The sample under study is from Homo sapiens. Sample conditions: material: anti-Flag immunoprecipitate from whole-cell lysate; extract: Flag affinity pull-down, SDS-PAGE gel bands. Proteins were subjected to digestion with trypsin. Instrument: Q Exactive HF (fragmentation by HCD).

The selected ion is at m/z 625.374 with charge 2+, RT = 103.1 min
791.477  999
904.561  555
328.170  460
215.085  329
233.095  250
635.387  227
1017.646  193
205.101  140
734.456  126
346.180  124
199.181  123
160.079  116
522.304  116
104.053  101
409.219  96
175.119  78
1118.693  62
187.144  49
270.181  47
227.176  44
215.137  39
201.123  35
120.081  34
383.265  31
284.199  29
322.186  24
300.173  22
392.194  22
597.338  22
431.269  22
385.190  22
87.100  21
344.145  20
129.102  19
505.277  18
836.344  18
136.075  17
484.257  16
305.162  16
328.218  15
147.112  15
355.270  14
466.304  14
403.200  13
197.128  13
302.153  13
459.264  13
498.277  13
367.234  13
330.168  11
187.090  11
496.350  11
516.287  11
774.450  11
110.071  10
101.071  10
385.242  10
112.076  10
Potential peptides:
* MTIIGVILSFR (99%)
PTMs: none
Molecular formula: C58H100N14O14S
Calculated mass: 1248.7264 Da
Share of listed intensity explained: 91%
Bond coverage: 10 of 10
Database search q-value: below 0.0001
Matched peaks:
| m/z | ion |
|---|---|
| 791.477 | y7 |
| 904.561 | y8 |
| 328.170 | b3-H2O |
| 215.085 | b2-H2O |
| 233.095 | b2 |
| 635.387 | y5 |
| 1017.646 | y9 |
| 205.101 | a2 |
| 734.456 | y6 |
| 346.180 | b3 |
| 199.181 | internal II-CO |
| 522.304 | y4 |
| 104.053 | immonium M |
| 409.219 | y3 |
| 175.119 | y1 |
| 1118.693 | y10 |
| 187.144 | internal TI-CO |
| 270.181 | internal IGV |
| 227.176 | internal II |
| 215.137 | internal TI |
| 201.123 | internal LS |
| 120.081 | immonium F |
| 383.265 | internal IIGV |
| 284.199 | internal IIG |
| 322.186 | y2 |
| 392.194 | y3-NH3 |
| 597.338 | b6-H2O |
| 431.269 | a4 |
| 505.277 | y4-NH3 |
| 305.162 | y2-NH3 |
| 197.128 | internal TI-H2O |
| 459.264 | b4 |
| 498.277 | b5-H2O |
| 516.287 | b5 |
| 774.450 | y7-NH3 |
| 385.242 | internal TIIG |